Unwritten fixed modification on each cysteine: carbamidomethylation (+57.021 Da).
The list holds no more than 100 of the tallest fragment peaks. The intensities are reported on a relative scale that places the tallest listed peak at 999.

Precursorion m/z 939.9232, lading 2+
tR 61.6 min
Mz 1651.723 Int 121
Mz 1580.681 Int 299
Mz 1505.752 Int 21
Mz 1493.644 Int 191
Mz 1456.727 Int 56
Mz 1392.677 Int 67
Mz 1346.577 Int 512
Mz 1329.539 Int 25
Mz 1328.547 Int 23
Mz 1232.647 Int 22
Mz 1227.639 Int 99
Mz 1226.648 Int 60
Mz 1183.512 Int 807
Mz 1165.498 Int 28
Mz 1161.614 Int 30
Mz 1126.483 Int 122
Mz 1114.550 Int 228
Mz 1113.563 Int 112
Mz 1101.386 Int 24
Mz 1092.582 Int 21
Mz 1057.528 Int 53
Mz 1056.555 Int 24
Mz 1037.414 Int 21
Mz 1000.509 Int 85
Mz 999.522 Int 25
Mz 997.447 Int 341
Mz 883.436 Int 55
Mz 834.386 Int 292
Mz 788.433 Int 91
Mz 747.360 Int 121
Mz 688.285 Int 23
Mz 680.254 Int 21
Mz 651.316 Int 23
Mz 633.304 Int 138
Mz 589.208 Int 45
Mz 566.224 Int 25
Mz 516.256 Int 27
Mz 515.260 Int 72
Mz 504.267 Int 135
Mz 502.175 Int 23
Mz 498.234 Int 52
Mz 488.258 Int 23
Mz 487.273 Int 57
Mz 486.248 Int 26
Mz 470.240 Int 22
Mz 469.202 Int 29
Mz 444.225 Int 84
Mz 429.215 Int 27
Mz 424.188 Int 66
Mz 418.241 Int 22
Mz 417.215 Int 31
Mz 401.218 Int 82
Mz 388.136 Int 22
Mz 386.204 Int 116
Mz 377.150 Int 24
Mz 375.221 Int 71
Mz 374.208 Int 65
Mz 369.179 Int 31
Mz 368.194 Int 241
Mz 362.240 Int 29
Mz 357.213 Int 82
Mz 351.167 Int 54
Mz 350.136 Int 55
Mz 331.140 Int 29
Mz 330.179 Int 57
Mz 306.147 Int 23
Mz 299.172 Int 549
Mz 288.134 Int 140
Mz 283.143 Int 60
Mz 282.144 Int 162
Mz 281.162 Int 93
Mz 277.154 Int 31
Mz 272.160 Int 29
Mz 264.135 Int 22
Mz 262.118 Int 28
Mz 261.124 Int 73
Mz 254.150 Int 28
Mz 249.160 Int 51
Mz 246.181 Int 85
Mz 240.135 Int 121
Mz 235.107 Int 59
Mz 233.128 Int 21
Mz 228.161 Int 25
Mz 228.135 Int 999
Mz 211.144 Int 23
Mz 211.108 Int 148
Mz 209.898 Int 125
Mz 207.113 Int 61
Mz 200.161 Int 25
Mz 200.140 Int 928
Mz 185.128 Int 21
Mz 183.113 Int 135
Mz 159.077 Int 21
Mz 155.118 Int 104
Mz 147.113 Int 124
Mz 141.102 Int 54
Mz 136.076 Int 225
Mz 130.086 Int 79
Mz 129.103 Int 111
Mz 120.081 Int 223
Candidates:
#1 NLASFYGEYSNEEEVK [0.99]
Monoisotopic mass: 1877.8319 Da
Mass error: -0.0 ppm
Matched intensity: 73%
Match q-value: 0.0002
Protein: Threonine synthase (thrC, Q185Q9)
Observed mass: 1877.832 Da
Interpreted peaks: immonium F = 120.081; y1-H2O = 129.103; y1-NH3 = 130.086; immonium Y = 136.076; y1 = 147.113; internal AS = 159.077; internal LA = 185.128; a2 = 200.140; internal SF-CO = 207.113; b2-NH3 = 211.108; b2 = 228.135; internal SF = 235.107; y2 = 246.181; internal LAS-H2O = 254.150; internal LAS = 272.160; b3-H2O = 281.162; b3-NH3 = 282.144; internal ASF-H2O = 288.134; b3 = 299.172; internal ASF = 306.147; internal YGE = 350.136; y3-H2O = 357.213; b4-H2O = 368.194; b4-NH3 = 369.179; y3 = 375.221; b4 = 386.204; internal EEE = 388.136; internal NEEE = 502.175; y4 = 504.267; b5-H2O = 515.260; y5 = 633.304; y6 = 747.360; y7 = 834.386; y8 = 997.447; y9 = 1126.483; y10-H2O = 1165.498; y10 = 1183.512; y11-NH3 = 1329.539; y11 = 1346.577; y12 = 1493.644; y13 = 1580.681; y14 = 1651.723

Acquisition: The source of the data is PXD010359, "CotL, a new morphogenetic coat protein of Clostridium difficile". Origin (species): Clostridioides difficile 630. Sample details: strain: 630; material: spores; extract: total spore proteins, urea 8 M. The enzyme used for digestion was trypsin. The spectra come from Q Exactive HF, and fragmentation was by HCD.